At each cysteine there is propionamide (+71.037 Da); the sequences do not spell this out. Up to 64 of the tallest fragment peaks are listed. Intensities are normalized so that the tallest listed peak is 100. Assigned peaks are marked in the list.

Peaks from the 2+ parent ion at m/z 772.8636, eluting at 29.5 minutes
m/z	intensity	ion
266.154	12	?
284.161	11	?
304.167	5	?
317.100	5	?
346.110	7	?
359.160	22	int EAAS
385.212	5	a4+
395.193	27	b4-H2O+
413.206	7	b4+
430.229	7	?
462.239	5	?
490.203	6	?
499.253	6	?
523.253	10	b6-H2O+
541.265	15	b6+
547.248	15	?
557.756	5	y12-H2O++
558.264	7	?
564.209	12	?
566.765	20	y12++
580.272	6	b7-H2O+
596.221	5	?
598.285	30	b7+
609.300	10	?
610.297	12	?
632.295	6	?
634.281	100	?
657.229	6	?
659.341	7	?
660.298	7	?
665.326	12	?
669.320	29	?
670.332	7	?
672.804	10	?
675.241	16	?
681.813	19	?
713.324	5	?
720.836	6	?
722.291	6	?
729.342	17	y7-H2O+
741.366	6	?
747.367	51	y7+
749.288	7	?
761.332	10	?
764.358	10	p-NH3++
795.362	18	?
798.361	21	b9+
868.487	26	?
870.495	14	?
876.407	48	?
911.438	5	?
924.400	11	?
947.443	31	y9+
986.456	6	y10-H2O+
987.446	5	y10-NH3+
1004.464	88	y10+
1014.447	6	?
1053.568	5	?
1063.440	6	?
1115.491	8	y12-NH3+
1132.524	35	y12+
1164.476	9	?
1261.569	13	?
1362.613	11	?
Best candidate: DPSLGAGEAASKESEP
Assignment confidence: medium
Observed mass: 1543.713 Da

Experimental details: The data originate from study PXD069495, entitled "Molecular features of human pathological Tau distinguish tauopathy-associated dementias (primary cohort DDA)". The sample material stems from Homo sapiens. Sample conditions: material: cerebral cortex; clinical group: chronic traumatic encephalopathy; extract: sarkosyl-insoluble fraction. Digestion was done with trypsin. Instrument | timsTOF Pro.